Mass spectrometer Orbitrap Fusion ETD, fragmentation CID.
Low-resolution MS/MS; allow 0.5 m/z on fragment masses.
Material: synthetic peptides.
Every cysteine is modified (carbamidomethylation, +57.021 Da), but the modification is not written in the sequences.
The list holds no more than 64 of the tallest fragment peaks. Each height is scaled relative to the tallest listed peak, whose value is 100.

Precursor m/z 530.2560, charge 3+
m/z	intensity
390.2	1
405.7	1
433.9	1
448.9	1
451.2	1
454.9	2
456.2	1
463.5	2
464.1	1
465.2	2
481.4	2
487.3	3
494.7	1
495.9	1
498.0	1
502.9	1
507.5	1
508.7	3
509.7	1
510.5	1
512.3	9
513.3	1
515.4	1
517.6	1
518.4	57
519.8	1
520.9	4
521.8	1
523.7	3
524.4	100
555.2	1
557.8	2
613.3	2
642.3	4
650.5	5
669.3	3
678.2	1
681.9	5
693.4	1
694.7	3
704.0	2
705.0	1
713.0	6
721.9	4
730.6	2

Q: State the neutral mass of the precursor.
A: 1587.746 Da, i.e. (m/z − 1.00728) × 3.

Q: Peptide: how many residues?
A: Length: 14 residues.

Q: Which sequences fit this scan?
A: ECGKTFSHSAHLSK
Certainty: very strong, 99%
Alternative assignments: n/a

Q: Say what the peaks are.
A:
642.3 → y6
557.8 → y10(2+)
650.5 → y12(2+)
524.4 → precursor-H2O(3+)